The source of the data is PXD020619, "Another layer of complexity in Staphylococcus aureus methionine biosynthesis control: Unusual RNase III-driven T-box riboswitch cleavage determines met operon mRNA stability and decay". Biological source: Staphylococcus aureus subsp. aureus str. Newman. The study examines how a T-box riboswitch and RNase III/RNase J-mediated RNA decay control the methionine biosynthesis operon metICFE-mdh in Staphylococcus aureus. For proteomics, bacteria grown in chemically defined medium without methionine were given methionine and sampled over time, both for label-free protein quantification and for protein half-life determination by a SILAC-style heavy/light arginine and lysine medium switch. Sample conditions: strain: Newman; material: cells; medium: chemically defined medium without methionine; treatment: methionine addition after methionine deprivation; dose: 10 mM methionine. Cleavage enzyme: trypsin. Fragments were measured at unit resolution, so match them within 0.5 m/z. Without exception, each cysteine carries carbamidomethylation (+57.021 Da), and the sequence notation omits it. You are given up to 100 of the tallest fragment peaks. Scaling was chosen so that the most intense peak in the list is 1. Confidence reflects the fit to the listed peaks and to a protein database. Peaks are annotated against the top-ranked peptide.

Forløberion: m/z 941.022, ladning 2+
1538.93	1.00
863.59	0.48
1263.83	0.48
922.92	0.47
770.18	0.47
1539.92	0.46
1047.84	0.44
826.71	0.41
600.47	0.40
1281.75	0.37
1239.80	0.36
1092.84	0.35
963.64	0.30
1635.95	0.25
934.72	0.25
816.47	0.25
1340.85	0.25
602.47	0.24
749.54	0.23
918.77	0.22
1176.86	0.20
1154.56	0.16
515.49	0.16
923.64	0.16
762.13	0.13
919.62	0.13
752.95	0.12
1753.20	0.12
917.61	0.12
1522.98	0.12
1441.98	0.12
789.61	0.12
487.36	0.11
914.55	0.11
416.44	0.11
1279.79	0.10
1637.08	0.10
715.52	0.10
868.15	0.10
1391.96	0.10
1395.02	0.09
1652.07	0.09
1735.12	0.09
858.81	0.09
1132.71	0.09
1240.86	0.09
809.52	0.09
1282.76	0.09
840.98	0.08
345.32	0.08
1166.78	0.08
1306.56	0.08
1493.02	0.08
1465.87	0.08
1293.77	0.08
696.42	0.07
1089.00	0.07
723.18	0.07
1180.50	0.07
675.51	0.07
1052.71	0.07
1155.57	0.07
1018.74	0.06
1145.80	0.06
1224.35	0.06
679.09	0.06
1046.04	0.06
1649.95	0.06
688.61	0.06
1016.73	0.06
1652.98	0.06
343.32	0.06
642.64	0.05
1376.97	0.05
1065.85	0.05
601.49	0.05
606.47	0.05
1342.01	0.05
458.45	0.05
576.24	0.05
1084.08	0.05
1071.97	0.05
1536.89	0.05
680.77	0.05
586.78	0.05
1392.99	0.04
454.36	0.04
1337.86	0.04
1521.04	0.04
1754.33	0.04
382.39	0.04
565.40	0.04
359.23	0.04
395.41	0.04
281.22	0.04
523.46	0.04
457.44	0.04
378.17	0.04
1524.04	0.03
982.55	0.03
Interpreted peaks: 359.23: y(3) +IVK, 416.44: y(4) +G, 487.36: y(5) +A, 600.47: y(6) +I, 715.52: y(7) +D, 816.47: y(8) +T, 963.64: y(9) +F, 1092.84: y(10) +E, 1239.80: y(11) +F, 1340.85: y(12) +T, 1441.98: y(13) +T, 1538.93: y(14) +P, 770.18: y(14) 2+, 1652.07: y(15) +L, 826.71: y(15) 2+, 1753.20: y(16) +T, 343.32: b(3) +KTL, 789.61: b(7), 1166.78: b(10) +EFT, 1281.75: b(11) +D, 1465.87: b(13) +IA, 1522.98: b(14) +G, 762.13: b(14) 2+, 1635.95: b(15) +I, 1735.12: b(16) +V, 1521.04: y(14)-H2O, 523.46: b(5)-H2O, 1263.83: b(11)-H2O, 868.15: b(16) 2+ or y(16)-H2O 2+, 601.49: y(6) isotope, 1240.86: y(11) isotope, 1282.76: b(11) isotope, 1342.01: y(12) isotope, 1524.04: b(14) isotope, 1539.92: y(14) isotope, 1637.08: b(15) isotope, 1652.98: y(15) isotope, 1754.33: y(16) isotope
Putative IDs: {"KTLPTTFEFTDIAGIVK": "90%", "KTIPTTFEFTDIAGIVK": "5%"}
The I/L forms fit the peaks equally well.
Molecular formula: C88H141N19O26
Calculated mass: 1880.0295 Da
Explained intensity: 54%
From protein: Ribosome-binding ATPase YchF (ychF, A0A0H3K6X1)
Location: 62-78
Order not fixed by the main ion series: none